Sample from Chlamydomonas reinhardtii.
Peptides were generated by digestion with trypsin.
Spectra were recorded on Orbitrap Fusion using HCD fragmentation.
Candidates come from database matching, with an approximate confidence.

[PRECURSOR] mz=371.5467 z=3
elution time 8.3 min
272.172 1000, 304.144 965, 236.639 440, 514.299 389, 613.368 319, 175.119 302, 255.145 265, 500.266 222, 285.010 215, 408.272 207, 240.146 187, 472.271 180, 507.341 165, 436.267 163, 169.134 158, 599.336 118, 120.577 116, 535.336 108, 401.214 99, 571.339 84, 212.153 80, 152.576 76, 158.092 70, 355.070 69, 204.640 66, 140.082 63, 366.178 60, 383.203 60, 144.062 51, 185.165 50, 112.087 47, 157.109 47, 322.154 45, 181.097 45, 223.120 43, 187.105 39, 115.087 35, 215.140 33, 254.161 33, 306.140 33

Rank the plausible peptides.
RM[Oxidation]PVVIEPR
Estimated confidence: very strong
Not ruled out: none found

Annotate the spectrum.
immonium R-17 (112.087), b2-17(2+) (144.062), b2(2+) (152.576), y1-18 (157.109), y1-17 (158.092), y1 (175.119), b2-64 (240.146), y2-18 (254.161), y2-17 (255.145), y2 (272.172), b2 (304.144), y3-18 (383.203), y3 (401.214), b4-64 (436.267), a4 (472.271), b4 (500.266), y4 (514.299), b5-64 (535.336), a5 (571.339), b5 (599.336), y5 (613.368)

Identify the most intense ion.
You are looking at y2 at m/z 272.172, which corresponds to the last 2 residues (PR), charge 1+.

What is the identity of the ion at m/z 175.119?
Peak m/z 175.119 -> y1: the last residue (R), charge 1+.

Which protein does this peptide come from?
Uncharacterized protein (CHLRE_09g392867v5, A0A2K3DCH9), residues 2723 to 2731 (not unique: other genes encoding it, 1).

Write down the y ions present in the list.
y1, y2, y3, y4 and y5.